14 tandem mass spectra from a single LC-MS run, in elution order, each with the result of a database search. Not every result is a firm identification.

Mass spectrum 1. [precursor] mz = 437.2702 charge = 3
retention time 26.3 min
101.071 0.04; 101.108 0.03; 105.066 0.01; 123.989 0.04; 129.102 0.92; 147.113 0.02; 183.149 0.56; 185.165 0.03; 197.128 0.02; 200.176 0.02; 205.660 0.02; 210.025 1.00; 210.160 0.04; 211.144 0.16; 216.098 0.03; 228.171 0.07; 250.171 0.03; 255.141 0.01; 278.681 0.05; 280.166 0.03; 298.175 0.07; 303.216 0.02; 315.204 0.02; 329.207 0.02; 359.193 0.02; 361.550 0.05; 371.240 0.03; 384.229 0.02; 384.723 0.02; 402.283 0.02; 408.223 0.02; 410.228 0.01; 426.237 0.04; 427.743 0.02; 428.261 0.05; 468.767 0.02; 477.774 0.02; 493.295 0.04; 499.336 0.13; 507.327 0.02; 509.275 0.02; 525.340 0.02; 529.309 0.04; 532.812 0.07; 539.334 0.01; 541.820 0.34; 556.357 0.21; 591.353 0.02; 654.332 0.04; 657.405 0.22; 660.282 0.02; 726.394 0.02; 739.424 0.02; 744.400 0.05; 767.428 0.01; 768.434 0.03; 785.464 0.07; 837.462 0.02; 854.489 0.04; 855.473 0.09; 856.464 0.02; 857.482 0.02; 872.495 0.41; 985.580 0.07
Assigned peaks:
147.113,y1 +K
303.216,y2 +R
402.283,y3 +V
499.336,y4 +P
250.171,y4++
556.357,y5 +G
278.681,y5++
657.405,y6 +T
329.207,y6++
785.464,y7 +Q
872.495,y8 +S
985.580,y9 +I
493.295,y9++
541.820,y10++ +P
361.550,y10+++
591.353,y11++ +V
228.171,b2 +KV
525.340,b5 +PIS
129.102,y1-H2O
539.334,y5-NH3
768.434,y7-NH3
384.229,y7-H2O++
384.723,y7-NH3++
854.489,y8-H2O
855.473,y8-NH3
427.743,y8-H2O++
532.812,y10-H2O++
210.160,b2-H2O
211.144,b2-NH3
507.327,b5-H2O
101.108,a1
200.176,a2
197.128,VP internal
216.098,SQ internal
280.166,PIS-H2O internal
298.175,PIS internal
426.237,PISQ internal
101.071,immonium Q
Plausible peptides: {"KVPISQTGPVRK": "99%"}
Modified residues: none
Calculated monoisotopic mass: 1308.7878 Da

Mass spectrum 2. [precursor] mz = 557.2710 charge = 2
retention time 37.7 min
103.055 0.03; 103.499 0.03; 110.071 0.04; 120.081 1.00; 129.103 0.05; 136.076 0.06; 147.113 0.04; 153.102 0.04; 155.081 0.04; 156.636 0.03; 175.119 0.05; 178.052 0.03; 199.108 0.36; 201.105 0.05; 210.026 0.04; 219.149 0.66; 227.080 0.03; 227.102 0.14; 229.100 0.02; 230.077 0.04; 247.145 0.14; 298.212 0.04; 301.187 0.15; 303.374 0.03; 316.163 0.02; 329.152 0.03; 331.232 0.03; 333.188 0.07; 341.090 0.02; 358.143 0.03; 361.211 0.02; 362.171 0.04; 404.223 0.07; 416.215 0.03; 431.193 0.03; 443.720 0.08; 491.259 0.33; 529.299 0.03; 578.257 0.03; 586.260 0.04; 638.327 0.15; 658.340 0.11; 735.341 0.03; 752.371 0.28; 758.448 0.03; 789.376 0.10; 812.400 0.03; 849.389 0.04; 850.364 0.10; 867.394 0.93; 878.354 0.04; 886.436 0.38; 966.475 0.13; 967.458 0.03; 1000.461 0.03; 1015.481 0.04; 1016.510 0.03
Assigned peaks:
175.119,y1 +R
333.188,y3 +GT
404.223,y4 +A
491.259,y5 +S
638.327,y6 +F
752.371,y7 +N
867.394,y8 +D
966.475,y9 +V
247.145,b2 +FV
362.171,b3 +D
316.163,y3-NH3
735.341,y7-NH3
849.389,y8-H2O
850.364,y8-NH3
219.149,a2
230.077,DN internal
120.081,immonium F
Plausible peptides: {"FVDNFSAGTR": "99%"}
Modified residues: none
Calculated monoisotopic mass: 1112.5251 Da

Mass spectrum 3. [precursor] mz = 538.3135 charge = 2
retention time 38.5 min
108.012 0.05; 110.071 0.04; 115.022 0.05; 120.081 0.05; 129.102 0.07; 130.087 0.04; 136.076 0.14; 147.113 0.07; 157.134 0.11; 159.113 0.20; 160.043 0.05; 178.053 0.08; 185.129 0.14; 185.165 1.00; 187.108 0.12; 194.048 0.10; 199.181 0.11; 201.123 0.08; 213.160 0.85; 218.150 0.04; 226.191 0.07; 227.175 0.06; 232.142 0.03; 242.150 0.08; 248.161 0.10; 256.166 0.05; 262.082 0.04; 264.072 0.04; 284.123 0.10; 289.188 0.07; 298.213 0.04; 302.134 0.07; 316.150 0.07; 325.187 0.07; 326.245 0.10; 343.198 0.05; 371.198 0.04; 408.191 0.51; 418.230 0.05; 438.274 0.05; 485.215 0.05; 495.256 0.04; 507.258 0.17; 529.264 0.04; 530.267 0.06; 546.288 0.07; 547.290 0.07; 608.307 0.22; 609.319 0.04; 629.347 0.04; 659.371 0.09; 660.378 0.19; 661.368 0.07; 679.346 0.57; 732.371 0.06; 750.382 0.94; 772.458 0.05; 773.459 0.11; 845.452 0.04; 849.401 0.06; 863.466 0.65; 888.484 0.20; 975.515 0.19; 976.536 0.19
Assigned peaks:
147.113,y1 +K
248.161,y2 +T
408.191,y3 +C[Carbamidomethyl]
507.258,y4 +V
608.307,y5 +T
679.346,y6 +A
750.382,y7 +A
863.466,y8 +I
213.160,b2 +VL
326.245,b3 +I
129.102,y1-H2O
130.087,y1-NH3
732.371,y7-H2O
845.452,y8-H2O
185.165,a2
157.134,IA-CO internal
185.129,IA internal
199.181,LI-CO internal
201.123,TV internal
227.175,LI internal
256.166,IAA internal
298.213,LIA internal
343.198,AATV internal
Plausible peptides: {"VLIAATVC[Carbamidomethyl]TK": "99%"}
Modified residues: carbamidomethylation on C8
Calculated monoisotopic mass: 1074.6107 Da
Probably co-isolated: VSDILQEAAK, charge 2, m/z 537.30; its peaks: b2 187.108, y2 218.150, y3 289.188, b3 302.134, y4 418.230, y5 546.288, y6 659.371, y7 772.458

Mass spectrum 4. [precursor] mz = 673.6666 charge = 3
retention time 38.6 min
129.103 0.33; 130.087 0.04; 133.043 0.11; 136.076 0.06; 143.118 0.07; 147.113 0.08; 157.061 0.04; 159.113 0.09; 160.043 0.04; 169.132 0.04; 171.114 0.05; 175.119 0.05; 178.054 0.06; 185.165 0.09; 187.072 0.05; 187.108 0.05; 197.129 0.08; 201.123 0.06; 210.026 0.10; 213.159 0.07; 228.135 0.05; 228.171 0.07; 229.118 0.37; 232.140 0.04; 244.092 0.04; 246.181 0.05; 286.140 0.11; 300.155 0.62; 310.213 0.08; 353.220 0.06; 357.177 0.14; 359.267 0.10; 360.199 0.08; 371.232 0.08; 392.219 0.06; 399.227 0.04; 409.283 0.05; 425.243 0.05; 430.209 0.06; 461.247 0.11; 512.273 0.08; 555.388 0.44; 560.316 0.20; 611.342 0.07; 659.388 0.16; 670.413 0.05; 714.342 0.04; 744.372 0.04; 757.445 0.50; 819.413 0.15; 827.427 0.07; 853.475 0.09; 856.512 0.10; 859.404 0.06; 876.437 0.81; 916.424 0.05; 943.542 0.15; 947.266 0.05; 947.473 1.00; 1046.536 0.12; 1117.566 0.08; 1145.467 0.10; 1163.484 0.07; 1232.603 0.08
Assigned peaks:
147.113,y1 +K
246.181,y2 +V
359.267,y3 +L
555.388,y5 +PV
670.413,y6 +D
757.445,y7 +S
856.512,y8 +V
943.542,y9 +S
228.171,b2 +VK
744.372,b6
859.404,b7 +D
430.209,b7++
916.424,b8 +G
1163.484,b10 +C[Carbamidomethyl]S
129.103,y1-H2O
130.087,y1-NH3
1145.467,b10-H2O
310.213,PVL internal
409.283,PVLV internal
425.243,DPVL internal
133.043,immonium C(cam)
Plausible peptides: {"VKLC[Carbamidomethyl]NEDGC[Carbamidomethyl]SVSDPVLVK": "99%"}
Modified residues: carbamidomethylation on C4 and carbamidomethylation on C9
Calculated monoisotopic mass: 2017.9813 Da

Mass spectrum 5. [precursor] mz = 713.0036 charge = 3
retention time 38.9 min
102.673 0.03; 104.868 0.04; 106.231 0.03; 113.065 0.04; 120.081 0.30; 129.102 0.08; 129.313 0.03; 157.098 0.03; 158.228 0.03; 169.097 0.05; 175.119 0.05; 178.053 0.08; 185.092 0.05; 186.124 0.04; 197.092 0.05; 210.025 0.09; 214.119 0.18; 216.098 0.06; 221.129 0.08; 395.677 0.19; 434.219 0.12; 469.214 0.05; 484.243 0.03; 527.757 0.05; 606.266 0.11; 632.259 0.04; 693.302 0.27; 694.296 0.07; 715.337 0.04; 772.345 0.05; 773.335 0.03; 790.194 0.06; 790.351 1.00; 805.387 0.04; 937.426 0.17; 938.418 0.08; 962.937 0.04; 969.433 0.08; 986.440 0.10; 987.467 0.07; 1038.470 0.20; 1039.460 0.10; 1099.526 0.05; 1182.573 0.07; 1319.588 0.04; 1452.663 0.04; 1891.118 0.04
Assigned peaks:
175.119,y1 +R
434.219,y3 +MQ
606.266,y5 +GD
693.302,y6 +S
790.351,y7 +P
395.677,y7++
937.426,y8 +F
469.214,y8++
1038.470,y9 +T
214.119,b2 +VN
986.440,b10
1099.526,b11 +I
772.345,y7-H2O
773.335,y7-NH3
1319.588,y12-NH3
197.092,b2-NH3
969.433,b10-NH3
1182.573,b12-H2O
186.124,a2
157.098,PS-CO internal
185.092,PS internal
216.098,NT internal
120.081,immonium F
Plausible peptides: {"VNTDGAKDQGITFPSGDMQR": "90%"}
Modified residues: none
Calculated monoisotopic mass: 2135.9906 Da

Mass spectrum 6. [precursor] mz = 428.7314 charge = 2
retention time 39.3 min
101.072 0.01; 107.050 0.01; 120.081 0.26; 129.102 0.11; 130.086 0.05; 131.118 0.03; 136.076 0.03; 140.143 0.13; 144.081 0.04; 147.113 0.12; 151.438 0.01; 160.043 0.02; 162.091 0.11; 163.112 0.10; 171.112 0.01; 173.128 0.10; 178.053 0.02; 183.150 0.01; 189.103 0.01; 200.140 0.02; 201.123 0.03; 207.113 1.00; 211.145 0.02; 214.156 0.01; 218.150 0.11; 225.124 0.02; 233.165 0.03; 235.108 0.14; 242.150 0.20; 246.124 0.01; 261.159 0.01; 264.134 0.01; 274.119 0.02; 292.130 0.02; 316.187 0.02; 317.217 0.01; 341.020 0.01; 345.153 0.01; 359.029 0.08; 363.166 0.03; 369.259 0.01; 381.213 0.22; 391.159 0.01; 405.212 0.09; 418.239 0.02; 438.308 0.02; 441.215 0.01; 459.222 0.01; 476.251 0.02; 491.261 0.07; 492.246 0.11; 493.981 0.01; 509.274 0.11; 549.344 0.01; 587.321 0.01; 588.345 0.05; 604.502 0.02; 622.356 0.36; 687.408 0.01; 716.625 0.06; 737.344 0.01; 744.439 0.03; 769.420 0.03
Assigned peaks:
147.113,y1 +K
218.150,y2 +A
381.213,y3 +Y
509.274,y4 +Q
622.356,y5 +L
769.420,y6 +F
235.108,b2 +SF
476.251,b4 +LQ
129.102,y1-H2O
130.086,y1-NH3
200.140,y2-H2O
201.123,y2-NH3
491.261,y4-H2O
492.246,y4-NH3
459.222,b4-NH3
207.113,a2
214.156,LQ-CO internal
233.165,FL-CO internal
242.150,LQ internal
261.159,FL internal
264.134,QY-CO internal
292.130,QY internal
363.166,QYA internal
405.212,LQY internal
101.072,immonium Q
120.081,immonium F
136.076,immonium Y
Plausible peptides: {"SFLQYAK": "99%"}
Modified residues: none
Calculated monoisotopic mass: 855.4491 Da

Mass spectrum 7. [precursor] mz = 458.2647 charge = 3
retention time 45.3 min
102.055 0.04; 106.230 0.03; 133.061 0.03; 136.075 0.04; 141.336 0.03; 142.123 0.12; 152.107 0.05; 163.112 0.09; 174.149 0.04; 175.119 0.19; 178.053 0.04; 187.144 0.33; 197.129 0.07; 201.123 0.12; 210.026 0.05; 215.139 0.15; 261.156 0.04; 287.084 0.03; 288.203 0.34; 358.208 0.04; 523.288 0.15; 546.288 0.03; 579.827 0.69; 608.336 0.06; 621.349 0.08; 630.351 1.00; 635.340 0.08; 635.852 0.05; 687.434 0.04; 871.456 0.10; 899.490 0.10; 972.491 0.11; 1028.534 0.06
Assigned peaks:
175.119,y1 +R
288.203,y2 +I
546.288,y4 +EE
523.288,y8++
579.827,y9++ +L
630.351,y10++ +T
215.139,b2 +IT
899.490,y7-NH3
1028.534,y8-NH3
621.349,y10-H2O++
197.129,b2-H2O
187.144,a2
102.055,immonium E
Plausible peptides: {"ITLETLREEIR": "99%"}
Modified residues: none
Calculated monoisotopic mass: 1371.7722 Da

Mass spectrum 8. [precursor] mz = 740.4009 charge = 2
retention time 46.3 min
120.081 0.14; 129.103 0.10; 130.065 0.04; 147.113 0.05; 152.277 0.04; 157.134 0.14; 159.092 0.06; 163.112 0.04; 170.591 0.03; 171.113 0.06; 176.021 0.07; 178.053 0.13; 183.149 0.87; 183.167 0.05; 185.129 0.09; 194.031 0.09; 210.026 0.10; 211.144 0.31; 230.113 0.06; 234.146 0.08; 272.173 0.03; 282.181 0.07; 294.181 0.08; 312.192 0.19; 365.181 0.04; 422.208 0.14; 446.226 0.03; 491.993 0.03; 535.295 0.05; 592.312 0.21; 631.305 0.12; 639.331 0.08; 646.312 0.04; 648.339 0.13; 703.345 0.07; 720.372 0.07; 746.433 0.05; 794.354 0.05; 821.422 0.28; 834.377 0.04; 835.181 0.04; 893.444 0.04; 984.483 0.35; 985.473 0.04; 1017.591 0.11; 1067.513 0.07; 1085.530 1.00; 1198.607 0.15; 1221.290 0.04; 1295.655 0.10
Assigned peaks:
147.113,y1 +K
234.146,y2 +S
365.181,y3 +M
422.208,y4 +G
535.295,y5 +L
592.312,y6 +G
720.372,y7 +Q
821.422,y8 +T
984.483,y9 +Y
1085.530,y10 +T
1198.607,y11 +I
1295.655,y12 +P
648.339,y12++
185.129,b2 +LA
282.181,b3 +P
129.103,y1-H2O
703.345,y7-NH3
1067.513,y10-H2O
639.331,y12-H2O++
157.134,a2
171.113,GL internal
183.149,PI-CO internal
211.144,PI internal
230.113,TQ internal
294.181,PIT-H2O internal
312.192,PIT internal
Plausible peptides: {"LAPITYTQGLGMSK": "99%"}
Modified residues: none
Calculated monoisotopic mass: 1478.7803 Da

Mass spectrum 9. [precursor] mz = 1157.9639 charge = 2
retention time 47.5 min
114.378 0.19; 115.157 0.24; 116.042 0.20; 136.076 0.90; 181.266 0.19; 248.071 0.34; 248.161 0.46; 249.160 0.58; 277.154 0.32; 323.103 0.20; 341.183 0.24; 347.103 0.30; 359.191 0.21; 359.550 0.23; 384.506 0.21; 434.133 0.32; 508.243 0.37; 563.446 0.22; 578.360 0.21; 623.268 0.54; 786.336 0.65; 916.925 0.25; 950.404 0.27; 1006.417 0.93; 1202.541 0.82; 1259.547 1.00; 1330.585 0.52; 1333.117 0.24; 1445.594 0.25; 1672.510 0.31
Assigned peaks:
248.161,y2 +TK
508.243,y4 +ME
623.268,y5 +D
786.336,y6 +Y
1006.417,y8 +GY
1202.541,y10 +PV
1259.547,y11 +G
1330.585,y12 +A
277.154,b2 +YL
359.191,y3-H2O
249.160,a2
248.071,SC[Carbamidomethyl] internal
347.103,C[Carbamidomethyl]AD internal
434.133,SC[Carbamidomethyl]AD internal
136.076,immonium Y
Plausible peptides: {"YLSC[Carbamidomethyl]ADC[Carbamidomethyl]DAGPVGYYDMETK": "90%"}
Modified residues: carbamidomethylation on C4 and carbamidomethylation on C7
Calculated monoisotopic mass: 2313.9228 Da

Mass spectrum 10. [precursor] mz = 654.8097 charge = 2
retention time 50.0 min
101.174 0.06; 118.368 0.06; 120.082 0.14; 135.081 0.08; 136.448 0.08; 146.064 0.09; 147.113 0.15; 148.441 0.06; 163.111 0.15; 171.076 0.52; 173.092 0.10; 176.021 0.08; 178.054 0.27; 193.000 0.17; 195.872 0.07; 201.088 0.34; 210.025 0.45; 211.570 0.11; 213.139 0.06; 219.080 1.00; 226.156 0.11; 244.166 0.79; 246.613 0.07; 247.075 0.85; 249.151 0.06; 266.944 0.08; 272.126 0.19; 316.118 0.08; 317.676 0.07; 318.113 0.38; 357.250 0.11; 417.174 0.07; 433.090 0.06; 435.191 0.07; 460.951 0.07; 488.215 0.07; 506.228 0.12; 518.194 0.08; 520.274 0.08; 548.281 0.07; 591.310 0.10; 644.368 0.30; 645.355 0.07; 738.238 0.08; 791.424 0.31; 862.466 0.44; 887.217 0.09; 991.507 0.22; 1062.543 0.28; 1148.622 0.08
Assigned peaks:
147.113,y1 +K
244.166,y2 +P
357.250,y3 +I
644.368,y6 +GTE
791.424,y7 +F
862.466,y8 +A
991.507,y9 +E
1062.543,y10 +A
247.075,b2 +DM
318.113,b3 +A
518.194,b5 +EA
226.156,y2-H2O
219.080,a2
173.092,AE-CO internal
201.088,AE internal
272.126,AEA internal
435.191,FGTE internal
120.082,immonium F
Plausible peptides: {"DMAEAFGTEIPK": "99%"}
Modified residues: none
Calculated monoisotopic mass: 1307.6068 Da

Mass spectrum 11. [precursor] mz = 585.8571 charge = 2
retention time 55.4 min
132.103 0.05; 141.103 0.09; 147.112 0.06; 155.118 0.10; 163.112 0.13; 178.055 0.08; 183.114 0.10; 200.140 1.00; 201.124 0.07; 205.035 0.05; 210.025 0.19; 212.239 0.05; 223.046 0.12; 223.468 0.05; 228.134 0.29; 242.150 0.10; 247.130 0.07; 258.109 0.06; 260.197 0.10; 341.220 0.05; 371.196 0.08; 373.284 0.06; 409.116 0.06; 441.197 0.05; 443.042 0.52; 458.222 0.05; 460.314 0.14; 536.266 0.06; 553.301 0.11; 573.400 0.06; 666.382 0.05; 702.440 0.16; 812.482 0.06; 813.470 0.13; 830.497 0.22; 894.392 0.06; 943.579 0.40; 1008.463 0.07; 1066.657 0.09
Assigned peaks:
147.112,y1 +K
260.197,y2 +L
373.284,y3 +I
460.314,y4 +S
573.400,y5 +I
702.440,y6 +E
830.497,y7 +Q
943.579,y8 +I
228.134,b2 +NI
341.220,b3 +I
812.482,y7-H2O
813.470,y7-NH3
200.140,a2
183.114,IS-H2O internal
201.124,IS internal
242.150,IQ internal
258.109,QE internal
458.222,QEIS internal
Plausible peptides: {"NIIQEISILK": "99%"}
Modified residues: none
Calculated monoisotopic mass: 1169.7020 Da

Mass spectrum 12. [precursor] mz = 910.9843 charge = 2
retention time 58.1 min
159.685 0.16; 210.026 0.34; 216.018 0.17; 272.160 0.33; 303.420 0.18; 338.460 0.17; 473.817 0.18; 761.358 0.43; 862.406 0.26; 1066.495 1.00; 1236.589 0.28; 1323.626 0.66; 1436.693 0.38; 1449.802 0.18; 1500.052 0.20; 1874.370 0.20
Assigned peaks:
761.358,y6
862.406,y7 +T
1066.495,y9 +GF
1236.589,y11 +GL
1323.626,y12 +S
1436.693,y13 +L
272.160,b3 +ASI
Plausible peptides: {"ASIILSGLGFTPEMQTR": "90%"}
Modified residues: none
Calculated monoisotopic mass: 1819.9502 Da

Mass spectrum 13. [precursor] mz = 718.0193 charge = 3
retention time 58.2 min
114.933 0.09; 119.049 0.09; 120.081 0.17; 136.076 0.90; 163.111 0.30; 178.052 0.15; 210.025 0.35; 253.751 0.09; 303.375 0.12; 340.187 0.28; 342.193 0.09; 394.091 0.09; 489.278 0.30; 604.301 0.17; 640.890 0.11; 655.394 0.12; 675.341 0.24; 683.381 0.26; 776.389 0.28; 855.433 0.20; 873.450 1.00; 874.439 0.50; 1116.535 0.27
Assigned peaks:
489.278,y5
604.301,y6 +D
675.341,y7 +A
776.389,y8 +T
873.450,y9 +P
340.187,b3 +LPE
683.381,b6 +LMV
1116.535,b10
855.433,y9-H2O
120.081,immonium F
136.076,immonium Y
Plausible peptides: {"LPELMVFGNDYPTADGTGVR": "90%"}
Modified residues: none
Calculated monoisotopic mass: 2151.0307 Da

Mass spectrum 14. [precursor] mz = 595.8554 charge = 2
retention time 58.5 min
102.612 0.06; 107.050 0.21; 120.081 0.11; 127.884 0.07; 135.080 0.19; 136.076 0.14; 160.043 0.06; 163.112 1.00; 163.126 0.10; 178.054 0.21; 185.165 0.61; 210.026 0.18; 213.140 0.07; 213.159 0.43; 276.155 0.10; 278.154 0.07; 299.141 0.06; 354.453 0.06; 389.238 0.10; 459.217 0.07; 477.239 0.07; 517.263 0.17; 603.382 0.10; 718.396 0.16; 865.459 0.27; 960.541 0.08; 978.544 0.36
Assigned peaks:
276.155,y2 +EK
389.238,y3 +L
718.396,y6 +DTL
865.459,y7 +F
978.544,y8 +L
213.159,b2 +IV
960.541,y8-H2O
185.165,a2
120.081,immonium F
Plausible peptides: {"IVLFDTLLEK": "50%", "IVLFDTLIEK": "50%"}
The sequence fits with Ile and with Leu.

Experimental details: Protease for the digest: trypsin. The fragmentation method was HCD, and the measurements were made on Q Exactive.